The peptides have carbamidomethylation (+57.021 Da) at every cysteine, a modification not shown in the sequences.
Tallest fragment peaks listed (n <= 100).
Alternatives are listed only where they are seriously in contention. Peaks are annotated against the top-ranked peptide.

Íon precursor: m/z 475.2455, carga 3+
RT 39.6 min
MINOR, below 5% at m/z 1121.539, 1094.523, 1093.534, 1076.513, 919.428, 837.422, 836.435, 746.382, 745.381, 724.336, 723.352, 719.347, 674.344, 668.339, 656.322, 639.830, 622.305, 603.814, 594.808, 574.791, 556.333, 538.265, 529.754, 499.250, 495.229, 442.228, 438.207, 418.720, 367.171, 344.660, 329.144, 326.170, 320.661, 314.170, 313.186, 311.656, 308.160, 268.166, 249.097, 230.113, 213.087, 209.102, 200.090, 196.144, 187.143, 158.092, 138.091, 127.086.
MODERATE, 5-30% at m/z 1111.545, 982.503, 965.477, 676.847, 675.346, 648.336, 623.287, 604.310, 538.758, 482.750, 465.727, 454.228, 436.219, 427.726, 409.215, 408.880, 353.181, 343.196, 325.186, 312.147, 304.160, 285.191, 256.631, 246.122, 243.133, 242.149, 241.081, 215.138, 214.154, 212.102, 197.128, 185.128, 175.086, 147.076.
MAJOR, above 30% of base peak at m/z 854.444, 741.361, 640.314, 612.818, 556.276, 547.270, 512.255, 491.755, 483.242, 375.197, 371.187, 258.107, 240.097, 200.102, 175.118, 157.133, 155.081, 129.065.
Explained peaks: [(741.361, "y6"), (129.065, "b2"), (556.276, "y9^2"), (547.270, "y9-18^2"), (854.444, "y7"), (200.102, "b3"), (157.133, "int AI-28"), (512.255, "y4"), (483.242, "y8-17^2"), (612.818, "y10^2"), (371.187, "y6^2"), (640.314, "y5"), (375.197, "y3"), (175.118, "y1"), (258.107, "int EQ"), (240.097, "int EQ-18"), (491.755, "y8^2"), (676.847, "y12^2"), (982.503, "y8"), (482.750, "y8-18^2"), (427.726, "y7^2"), (285.191, "a4"), (215.138, "int LT"), (1111.545, "y9"), (648.336, "y11^2"), (243.133, "int IE"), (185.128, "int AI"), (304.160, "y2"), (242.149, "int QL"), (197.128, "int LT-18"), (256.631, "y4^2"), (214.154, "int QL-28"), (965.477, "y8-17"), (325.186, "int QLT-18"), (623.287, "y5-17"), (409.215, "y10^3 isotope"), (408.880, "y10^3"), (212.102, "int TQ-18"), (343.196, "int QLT"), (312.147, "y5-17^2"), (604.310, "y10-17^2"), (230.113, "int TQ"), (724.336, "y6-17"), (313.186, "b4"), (1093.534, "y9-18"), (1094.523, "y9-17"), (311.656, "y5-18^2"), (723.352, "y6-18"), (837.422, "y7-17"), (314.170, "int AIE"), (668.339, "y12-17^2"), (442.228, "b5"), (836.435, "y7-18"), (622.305, "y5-18"), (320.661, "y5^2"), (418.720, "y7-18^2"), (495.229, "y4-17"), (209.102, "int HA"), (187.143, "int LT-28"), (438.207, "int TQHA"), (603.814, "y10-18^2"), (367.171, "int TQH"), (158.092, "y1-17")]
Candidates:
1) AGAIEQLTQHAER (very high)
Formula: C59H98N20O21
Calculated monoisotopic mass: 1422.7215 Da
Precursor mass error: -4.8 ppm
Explained intensity: 86%
Species: Nitrososphaera viennensis
Order not fixed by the main ion series: none

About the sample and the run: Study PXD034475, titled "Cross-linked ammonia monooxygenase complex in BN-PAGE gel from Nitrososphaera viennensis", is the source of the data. The sample material stems from Nitrososphaera viennensis EN76. Sample conditions: strain: EN76; material: membrane protein complex (ammonia monooxygenase band); treatment: DSSO cross-linking; medium: freshwater medium with ammonium chloride and pyruvate, continuous culture; extract: DDM membrane extract, BN-PAGE band 7. The enzyme used for digestion was trypsin. How were the spectra acquired? On Q Exactive HF, using HCD.